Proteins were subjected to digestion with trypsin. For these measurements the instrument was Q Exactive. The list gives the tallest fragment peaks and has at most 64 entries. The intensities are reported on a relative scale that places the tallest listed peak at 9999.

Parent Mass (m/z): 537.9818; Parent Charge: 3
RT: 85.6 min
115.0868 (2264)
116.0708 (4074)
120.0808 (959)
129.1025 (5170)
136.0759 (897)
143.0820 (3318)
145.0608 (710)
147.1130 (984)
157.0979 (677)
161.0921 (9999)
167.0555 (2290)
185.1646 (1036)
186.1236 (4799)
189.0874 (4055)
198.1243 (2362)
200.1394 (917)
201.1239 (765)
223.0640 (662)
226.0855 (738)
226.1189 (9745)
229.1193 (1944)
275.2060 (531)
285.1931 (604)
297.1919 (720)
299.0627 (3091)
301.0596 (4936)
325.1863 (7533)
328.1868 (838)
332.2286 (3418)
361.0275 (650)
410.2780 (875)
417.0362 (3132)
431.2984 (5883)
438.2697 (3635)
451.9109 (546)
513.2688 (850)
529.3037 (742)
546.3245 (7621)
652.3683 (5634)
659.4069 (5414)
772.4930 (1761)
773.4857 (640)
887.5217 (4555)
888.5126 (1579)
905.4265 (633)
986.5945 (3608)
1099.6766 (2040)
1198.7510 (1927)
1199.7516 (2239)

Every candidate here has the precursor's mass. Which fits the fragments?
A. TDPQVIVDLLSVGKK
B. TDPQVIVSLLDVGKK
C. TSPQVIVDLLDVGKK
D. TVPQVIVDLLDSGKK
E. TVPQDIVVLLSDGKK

C; TSPQVIVDLLDVGKK. Match counts for b and y ions: 4 for A, 7 for B, 13 for C, 4 for D and 4 for E.

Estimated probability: 99%
Peak labels:
y1+ 147.1130
y2+ 275.2060
y3+ 332.2286
y4+ 431.2984
y5+ 546.3245
y6+ 659.4069
y7+ 772.4930
y8+ 887.5217
y9+ 986.5945
y10+ 1099.6766
y11+ 1198.7510
b2+ 189.0874
b5+ 513.2688
y1-H2O+ 129.1025
y5-NH3+ 529.3037
a2+ 161.0921
internal-VGK 285.1931
internal-PQV 325.1863
internal-IVD 328.1868
internal-PQVI 438.2697
internal-PQVIVD 652.3683
y11+ isotope 1199.7516